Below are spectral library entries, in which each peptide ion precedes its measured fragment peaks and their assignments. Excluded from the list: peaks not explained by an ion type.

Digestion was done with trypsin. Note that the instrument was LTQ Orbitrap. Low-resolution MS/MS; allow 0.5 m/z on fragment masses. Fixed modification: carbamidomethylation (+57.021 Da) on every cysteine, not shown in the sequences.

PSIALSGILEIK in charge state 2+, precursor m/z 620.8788
389.45 22 y3
482.30 37 b5
502.35 12 y4
612.13 100 precursor-H2O^2
615.35 69 y5
616.46 10 y5+i
672.50 31 y6
721.62 23 b8-H2O
739.69 12 b8
759.58 57 y7
760.52 17 y7+i
872.69 34 y8
873.59 24 y8+i
943.66 25 y9
981.58 21 b10
1056.81 12 y10
Confidence in the match: 0.99

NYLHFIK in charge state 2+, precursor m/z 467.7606
250.05 41 a2
278.16 19 b2
391.32 19 b3
407.28 9 y3
410.76 16 y6^2
458.47 56 precursor-H2O^2
528.28 7 b4
544.45 33 y4
657.43 100 y5
658.52 11 y5+i
675.45 5 b5
788.52 15 b6
789.55 6 b6+i
Confidence in the match: 0.98

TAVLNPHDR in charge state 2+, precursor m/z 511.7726
172.98 11 b2
174.96 12 y1
272.02 32 b3
290.20 6 y2
319.63 7 y5^2
376.18 6 y6^2
385.49 11 b4
426.03 93 y7^2
481.46 11 b5-H2O
482.43 13 b5-NH3
499.41 21 b5
502.67 41 precursor-H2O^2
524.33 100 y4
525.46 26 y4+i
638.31 97 y5
639.49 17 y5+i
751.39 56 y6
752.49 27 y6+i
848.48 14 b8
849.46 6 b8+i
850.68 18 y7
851.66 6 y7+i
Confidence in the match: 0.99